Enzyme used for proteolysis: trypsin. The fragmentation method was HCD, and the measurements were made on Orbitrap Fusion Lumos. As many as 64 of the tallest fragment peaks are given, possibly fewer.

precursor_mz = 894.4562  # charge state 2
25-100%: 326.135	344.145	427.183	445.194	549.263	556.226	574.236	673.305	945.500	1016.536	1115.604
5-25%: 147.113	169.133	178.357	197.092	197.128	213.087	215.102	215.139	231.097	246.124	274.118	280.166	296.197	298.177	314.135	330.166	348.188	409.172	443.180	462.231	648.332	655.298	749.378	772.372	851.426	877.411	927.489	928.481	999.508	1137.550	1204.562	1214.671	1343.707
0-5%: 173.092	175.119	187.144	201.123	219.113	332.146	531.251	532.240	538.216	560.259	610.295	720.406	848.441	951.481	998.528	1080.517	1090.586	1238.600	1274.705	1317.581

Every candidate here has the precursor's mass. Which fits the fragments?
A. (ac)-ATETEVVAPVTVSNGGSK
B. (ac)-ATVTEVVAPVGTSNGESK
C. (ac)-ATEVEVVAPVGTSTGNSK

Chosen: A ((ac)-ATETEVVAPVTVSNGGSK).

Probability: 0.99
Ions assigned: 147.113 (y_1), 169.133 (int. PV-CO), 197.092 (b_2-H2O), 197.128 (int. PV), 201.123 (int. VT), 213.087 (int. TE-H2O), 215.102 (b_2), 231.097 (int. TE), 280.166 (int. PVT-H2O), 298.177 (int. PVT), 314.135 (int. TET-H2O), 326.135 (b_3-H2O), 330.166 (int. TEV), 332.146 (int. TET), 344.145 (b_3), 348.188 (y_4), 427.183 (b_4-H2O), 445.194 (b_4), 462.231 (y_5), 531.251 (y_6-H2O), 532.240 (y_6-NH3), 549.263 (y_6), 556.226 (b_5-H2O), 574.236 (b_5), 648.332 (y_7), 655.298 (b_6-H2O), 673.305 (b_6), 749.378 (y_8), 772.372 (b_7), 848.441 (y_9), 927.489 (y_10-H2O), 928.481 (y_10-NH3), 945.500 (y_10), 998.528 (y_11-H2O), 999.508 (y_11-NH3), 1016.536 (y_11), 1115.604 (y_12), 1214.671 (y_13), 1343.707 (y_14)